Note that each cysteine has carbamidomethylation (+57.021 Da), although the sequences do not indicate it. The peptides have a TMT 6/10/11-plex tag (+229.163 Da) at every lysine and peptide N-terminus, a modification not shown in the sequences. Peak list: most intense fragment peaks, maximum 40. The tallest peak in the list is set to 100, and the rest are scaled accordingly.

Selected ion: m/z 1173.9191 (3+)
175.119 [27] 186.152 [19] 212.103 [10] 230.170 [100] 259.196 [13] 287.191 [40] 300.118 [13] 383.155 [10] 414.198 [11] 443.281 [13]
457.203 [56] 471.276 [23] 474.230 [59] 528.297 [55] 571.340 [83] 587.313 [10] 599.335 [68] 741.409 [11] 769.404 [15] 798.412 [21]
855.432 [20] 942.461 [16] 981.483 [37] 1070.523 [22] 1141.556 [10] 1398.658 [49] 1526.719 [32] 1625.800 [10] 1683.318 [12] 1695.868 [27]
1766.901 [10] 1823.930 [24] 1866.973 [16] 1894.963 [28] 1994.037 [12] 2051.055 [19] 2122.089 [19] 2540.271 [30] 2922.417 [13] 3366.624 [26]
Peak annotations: 175.119 y1, 212.103 internal GPG, 230.170 tag ion, 259.196 a1, 287.191 b1, 300.118 internal P[Oxidation]GE, 383.155 internal P[Oxidation]GPD, 443.281 a3, 457.203 y4-NH3, 471.276 b3, 474.230 y4, 528.297 b4, 571.340 a5, 587.313 y5, 599.335 b5, 741.409 a7, 769.404 b7, 798.412 y8, 855.432 y9, 942.461 y10, 981.483 b9, 1070.523 y12, 1141.556 y13, 1398.658 y16, 1526.719 y18, 1625.800 y19, 1695.868 b14, 1766.901 b15, 1823.930 b16, 1866.973 a17, 1894.963 b17, 1994.037 b18, 2051.055 b19, 2122.089 b20
Best match: GPSGAP[Oxidation]GPDGNKGEAGAVGAP[Oxidation]GSAGASGPGGLP[Oxidation]GER (0.75); or something unlisted (0.25)
Measured neutral mass: 3518.735 Da

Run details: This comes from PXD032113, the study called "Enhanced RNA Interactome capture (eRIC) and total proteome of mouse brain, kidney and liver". organism=Mus musculus. Sample conditions: strain: C57BL/6J; genotype: wild type. For digestion, trypsin was used. Acquisition instrument: Orbitrap Fusion Lumos.